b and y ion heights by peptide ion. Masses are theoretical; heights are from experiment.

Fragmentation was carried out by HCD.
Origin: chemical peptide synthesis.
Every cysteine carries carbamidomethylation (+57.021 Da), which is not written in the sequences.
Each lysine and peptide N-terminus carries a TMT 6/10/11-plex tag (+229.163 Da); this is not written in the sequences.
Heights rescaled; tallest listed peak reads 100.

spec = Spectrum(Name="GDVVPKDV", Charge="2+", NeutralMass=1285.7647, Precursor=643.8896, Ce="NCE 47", productMz=[402.219,501.287,687.424,600.355,287.192,590.371,585.350,786.492], I=[100,50,27,21,5,4,2,2], ann=["b2","b3","y4","b4","b1","y3","b7++","y5"])

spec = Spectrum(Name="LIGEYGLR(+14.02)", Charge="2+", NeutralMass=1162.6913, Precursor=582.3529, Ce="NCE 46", productMz=[189.135,343.254,642.402,522.303,513.360,456.338,862.487,708.367,805.466,821.452,359.240,302.219,651.346,975.571], I=[100,73,66,28,27,24,18,14,13,13,7,5,2,2], ann=["y1","b1","b4","y4","b3","b2","b6","y6","b5","y7","y3","y2","y5","b7"])

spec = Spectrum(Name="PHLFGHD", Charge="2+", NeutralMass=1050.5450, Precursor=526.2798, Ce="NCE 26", productMz=[459.761,781.456,271.104,328.125,724.434,577.366,475.194,464.282,588.278,391.232,362.721], I=[100,44,39,36,36,34,25,18,8,6,2], ann=["b6++","b5","y2","y3","b4","b3","y4","b2","y5","b5++","b4++"])